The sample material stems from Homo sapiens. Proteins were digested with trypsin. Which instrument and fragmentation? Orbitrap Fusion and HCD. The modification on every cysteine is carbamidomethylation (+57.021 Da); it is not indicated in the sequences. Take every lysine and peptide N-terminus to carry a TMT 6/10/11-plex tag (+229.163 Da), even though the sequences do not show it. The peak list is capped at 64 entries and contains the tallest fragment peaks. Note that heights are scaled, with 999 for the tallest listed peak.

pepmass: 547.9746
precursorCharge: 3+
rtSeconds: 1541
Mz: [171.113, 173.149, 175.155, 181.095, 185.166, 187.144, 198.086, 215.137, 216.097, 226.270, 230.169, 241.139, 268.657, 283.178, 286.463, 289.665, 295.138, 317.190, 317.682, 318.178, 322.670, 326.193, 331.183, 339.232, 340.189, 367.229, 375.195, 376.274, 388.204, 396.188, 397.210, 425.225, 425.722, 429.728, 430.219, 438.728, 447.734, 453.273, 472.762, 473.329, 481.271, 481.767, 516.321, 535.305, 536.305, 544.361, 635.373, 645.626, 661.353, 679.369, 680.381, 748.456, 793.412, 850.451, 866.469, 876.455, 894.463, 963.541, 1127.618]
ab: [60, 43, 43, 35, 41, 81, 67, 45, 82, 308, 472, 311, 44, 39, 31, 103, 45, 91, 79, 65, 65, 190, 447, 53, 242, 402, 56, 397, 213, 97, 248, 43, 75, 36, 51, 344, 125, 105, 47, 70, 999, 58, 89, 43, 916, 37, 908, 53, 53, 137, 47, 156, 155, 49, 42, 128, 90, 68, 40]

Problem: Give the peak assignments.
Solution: 376.274 = y1; 536.305 = y2; 268.657 = y2 2+; 635.373 = y3; 748.456 = y4; 963.541 = y6; 367.229 = b1; 481.271 = b2; 241.139 = b2 2+; 289.665 = b3 2+; 679.369 = b4; 340.189 = b4 2+; 793.412 = b5; 397.210 = b5 2+; 894.463 = b6; 447.734 = b6 2+; 661.353 = b4-H2O; 331.183 = b4-H2O 2+; 388.204 = b5-H2O 2+; 876.455 = b6-H2O; 438.728 = b6-H2O 2+; 339.232 = a1; 453.273 = a2; 866.469 = a6; 187.144 = internal-TI-CO; 198.086 = internal-TN-H2O; 215.137 = internal-TI; 216.097 = internal-TN; 230.169 = whole tag

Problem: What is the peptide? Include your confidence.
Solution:
* HNPTNTIVCK (near certain, 99%)

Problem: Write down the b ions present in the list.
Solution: b1, b2, b3, b4, b5 and b6.

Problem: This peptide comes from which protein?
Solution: Oxysterol-binding protein-related protein 10 (OSBPL10, Q9BXB5), residues 645 to 654.

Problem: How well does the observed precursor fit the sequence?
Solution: Expected m/z 547.9764; deviation -3.3 ppm.